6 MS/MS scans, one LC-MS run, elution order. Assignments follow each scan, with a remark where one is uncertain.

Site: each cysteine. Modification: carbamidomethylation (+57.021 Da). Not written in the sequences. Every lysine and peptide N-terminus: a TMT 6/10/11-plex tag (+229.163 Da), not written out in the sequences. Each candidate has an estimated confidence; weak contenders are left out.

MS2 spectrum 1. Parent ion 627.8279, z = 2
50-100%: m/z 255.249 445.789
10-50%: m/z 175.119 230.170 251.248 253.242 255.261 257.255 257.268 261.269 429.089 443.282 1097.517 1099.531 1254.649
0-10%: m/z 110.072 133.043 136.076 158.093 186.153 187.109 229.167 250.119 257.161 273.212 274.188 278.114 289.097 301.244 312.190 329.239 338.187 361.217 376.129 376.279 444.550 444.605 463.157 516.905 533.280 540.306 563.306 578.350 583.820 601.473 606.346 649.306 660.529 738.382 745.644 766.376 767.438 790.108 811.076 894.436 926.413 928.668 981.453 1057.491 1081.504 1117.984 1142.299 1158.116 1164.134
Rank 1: VNYCQSVR
Probability correct: 99%
Fragment matches:
133.043	imm(C(cam))
136.076	imm(Y)
158.093	y(1)-NH3
175.119	y(1)
230.170	whole tag
257.161	y(2)-NH3
274.188	y(2)
301.244	a(1)
329.239	b(1)
361.217	y(3)
443.282	b(2)
578.350	a(3)
606.346	b(3)
649.306	y(5)
738.382	a(4)
766.376	b(4)
894.436	b(5)
926.413	y(7)
981.453	b(6)
1254.649	precursor

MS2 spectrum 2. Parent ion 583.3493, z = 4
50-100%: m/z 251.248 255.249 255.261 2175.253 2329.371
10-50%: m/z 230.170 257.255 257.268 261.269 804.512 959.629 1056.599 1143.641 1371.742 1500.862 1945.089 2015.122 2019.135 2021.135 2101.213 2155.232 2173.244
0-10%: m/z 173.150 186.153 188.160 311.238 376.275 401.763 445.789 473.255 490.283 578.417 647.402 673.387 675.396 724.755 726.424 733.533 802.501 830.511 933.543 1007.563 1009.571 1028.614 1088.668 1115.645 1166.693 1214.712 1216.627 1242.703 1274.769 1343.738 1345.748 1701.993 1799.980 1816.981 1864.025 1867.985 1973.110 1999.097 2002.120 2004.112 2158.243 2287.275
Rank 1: GGEKPESVEPEKK
Probability correct: 90%
Fragment matches:
230.170	whole tag
376.275	y(1)
473.255	b(3)
733.533	y(2)
830.511	b(4)
959.629	y(4)
1028.614	a(6)
1056.599	b(6)
1088.668	y(5)
1115.645	a(7)
1143.641	b(7)
1214.712	a(8)
1242.703	b(8)
1274.769	y(7)
1371.742	b(9)
1500.862	y(9)

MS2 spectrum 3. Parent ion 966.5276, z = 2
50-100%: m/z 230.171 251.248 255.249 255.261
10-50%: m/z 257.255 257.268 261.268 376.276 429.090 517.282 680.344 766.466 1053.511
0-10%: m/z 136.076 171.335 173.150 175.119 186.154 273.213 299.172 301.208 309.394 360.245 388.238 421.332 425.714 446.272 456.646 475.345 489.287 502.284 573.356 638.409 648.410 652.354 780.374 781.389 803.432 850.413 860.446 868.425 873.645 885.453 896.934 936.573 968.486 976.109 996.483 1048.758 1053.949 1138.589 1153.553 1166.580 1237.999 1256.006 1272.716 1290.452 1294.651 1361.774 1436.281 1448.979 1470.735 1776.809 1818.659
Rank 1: ASEYTSQGLQYVK
Probability correct: 99%
Fragment matches:
136.076	imm(Y)
230.171	whole tag
273.213	a(1)
299.172	internal QGL
301.208	b(1)
360.245	a(2)
376.276	y(1)
388.238	b(2)
475.345	y(2)
489.287	a(3)
517.282	b(3)
638.409	y(3)
652.354	a(4)
680.344	b(4)
766.466	y(4)
781.389	b(5)
850.413	b(6)-H2O
868.425	b(6)
936.573	y(6)
968.486	a(7)
996.483	b(7)
1053.511	b(8)
1138.589	a(9)
1166.580	b(9)
1294.651	b(10)

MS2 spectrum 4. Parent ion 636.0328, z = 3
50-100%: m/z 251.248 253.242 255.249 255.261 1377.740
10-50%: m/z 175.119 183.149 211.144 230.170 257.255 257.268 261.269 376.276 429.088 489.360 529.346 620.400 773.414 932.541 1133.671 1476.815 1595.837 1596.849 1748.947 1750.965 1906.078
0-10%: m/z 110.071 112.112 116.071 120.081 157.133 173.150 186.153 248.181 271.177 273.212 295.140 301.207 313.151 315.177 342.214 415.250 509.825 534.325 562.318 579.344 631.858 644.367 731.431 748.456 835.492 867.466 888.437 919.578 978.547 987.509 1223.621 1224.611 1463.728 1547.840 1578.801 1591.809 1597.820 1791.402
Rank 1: ANFKVDEDVAALR
Probability correct: 99%
Fragment matches:
120.081	imm(F)
175.119	y(1)
230.170	whole tag
271.177	y(2)-NH3
273.212	a(1)
301.207	b(1)
342.214	y(3)-NH3
415.250	b(2)
509.825	b(5)++
529.346	y(5)
534.325	a(3)
562.318	b(3)
631.858	b(7)++
644.367	y(6)
773.414	y(7)
888.437	y(8)
919.578	b(4)
987.509	y(9)
1133.671	b(6)
1377.740	b(8)
1476.815	b(9)
1547.840	b(10)
1906.078	precursor

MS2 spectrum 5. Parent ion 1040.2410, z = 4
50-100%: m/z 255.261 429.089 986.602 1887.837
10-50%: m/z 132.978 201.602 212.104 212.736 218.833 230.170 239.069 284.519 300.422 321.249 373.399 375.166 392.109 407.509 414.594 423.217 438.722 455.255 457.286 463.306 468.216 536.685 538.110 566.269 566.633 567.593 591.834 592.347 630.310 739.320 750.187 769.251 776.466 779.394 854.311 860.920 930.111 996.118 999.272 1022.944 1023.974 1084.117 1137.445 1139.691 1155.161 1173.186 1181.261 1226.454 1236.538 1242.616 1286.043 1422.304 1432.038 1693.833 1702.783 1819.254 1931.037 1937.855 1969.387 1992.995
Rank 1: DGPMCMTDNQGGAPNYYPNSFSAPQNQPLALESK
Probability correct: 60%
Fragment matches:
230.170	whole tag
463.306	y(2)
592.347	y(3)
630.310	b(4)
776.466	y(5)
986.602	y(7)
1137.445	b(8)

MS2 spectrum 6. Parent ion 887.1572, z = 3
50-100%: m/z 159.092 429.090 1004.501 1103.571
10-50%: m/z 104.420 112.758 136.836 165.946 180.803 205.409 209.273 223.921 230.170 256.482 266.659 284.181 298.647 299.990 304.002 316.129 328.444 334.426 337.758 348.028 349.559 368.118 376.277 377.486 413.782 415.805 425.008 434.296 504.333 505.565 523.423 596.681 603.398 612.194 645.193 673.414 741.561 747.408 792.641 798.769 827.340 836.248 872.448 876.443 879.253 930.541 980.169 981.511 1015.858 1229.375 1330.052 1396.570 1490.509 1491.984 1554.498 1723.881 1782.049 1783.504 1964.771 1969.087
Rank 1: TDLSTEQVWEVVIPTEVQK
Probability correct: 90%
Fragment matches:
159.092	imm(W)
230.170	whole tag
376.277	y(1)
504.333	y(2)
603.398	y(3)
747.408	b(5)
876.443	b(6)
930.541	y(6)
1004.501	b(7)
1103.571	b(8)

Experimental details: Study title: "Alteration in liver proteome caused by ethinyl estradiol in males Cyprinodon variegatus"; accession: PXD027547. The sample is from Cyprinodon variegatus. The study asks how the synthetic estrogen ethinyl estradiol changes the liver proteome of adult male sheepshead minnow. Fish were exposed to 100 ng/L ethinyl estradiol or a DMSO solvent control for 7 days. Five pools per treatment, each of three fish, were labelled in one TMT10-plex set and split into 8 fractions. Recorded for this sample: run type: fraction series; material: liver; sex: male; TMT mix: 5 ethinyl estradiol 100 ng/L pools and 5 solvent control (DMSO) pools; time: 7 days exposure. Cleavage enzyme: trypsin. What were the spectra measured on? LTQ Orbitrap Elite.